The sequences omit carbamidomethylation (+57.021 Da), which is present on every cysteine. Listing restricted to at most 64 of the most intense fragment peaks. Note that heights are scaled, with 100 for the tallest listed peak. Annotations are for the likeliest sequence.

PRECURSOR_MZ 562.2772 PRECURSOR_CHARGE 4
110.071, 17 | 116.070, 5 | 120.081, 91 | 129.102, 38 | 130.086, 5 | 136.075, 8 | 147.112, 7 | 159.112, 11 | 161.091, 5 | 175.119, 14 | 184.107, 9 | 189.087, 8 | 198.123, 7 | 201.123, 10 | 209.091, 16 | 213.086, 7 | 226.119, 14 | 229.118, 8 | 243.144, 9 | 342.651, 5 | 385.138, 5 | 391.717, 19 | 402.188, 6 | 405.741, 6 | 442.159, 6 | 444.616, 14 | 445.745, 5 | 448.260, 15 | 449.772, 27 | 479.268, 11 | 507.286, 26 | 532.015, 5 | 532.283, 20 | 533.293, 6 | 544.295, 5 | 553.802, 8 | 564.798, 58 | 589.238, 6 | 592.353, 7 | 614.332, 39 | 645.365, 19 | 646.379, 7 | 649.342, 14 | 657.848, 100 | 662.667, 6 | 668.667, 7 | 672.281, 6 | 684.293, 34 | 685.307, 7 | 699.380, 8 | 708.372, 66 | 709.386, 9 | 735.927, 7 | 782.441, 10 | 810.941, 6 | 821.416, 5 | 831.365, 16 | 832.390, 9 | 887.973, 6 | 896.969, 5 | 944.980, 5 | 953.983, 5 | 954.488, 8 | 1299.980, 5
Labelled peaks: 110.071 is imm(H); 120.081 is imm(F); 161.091 is internal-TS-CO; 175.119 is y1; 189.087 is internal-TS; 213.086 is internal-PD; 226.119 is b2-NH3; 243.144 is b2; 342.651 is b7(2+); 385.138 is internal-PDN(+0.98)G; 405.741 is y6-NH3(2+); 442.159 is internal-PDN(+0.98)GG; 449.772 is y7(2+); 507.286 is y8(2+); 564.798 is y9(2+); 614.332 is y10(2+); 649.342 is y11-NH3(2+); 657.848 is y11(2+); 684.293 is b7; 708.372 is y12(2+); 831.365 is b8
First choice: NKPDN(+0.98)GGFTSVDDAHFLVRR
Estimated probability: 85%
Formula: C97H148N30O32
Theoretical neutral mass: 2245.0876 Da
Matched intensity: 59%
From protein: Histidine ammonia-lyase (HAL, P42357)
Protein positions: 38-57
Residues whose order the peaks leave open: N1-K2, P3-G7, A14-R19

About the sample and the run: Taxon: Homo sapiens. Digestion: trypsin. How were the ions fragmented? By HCD.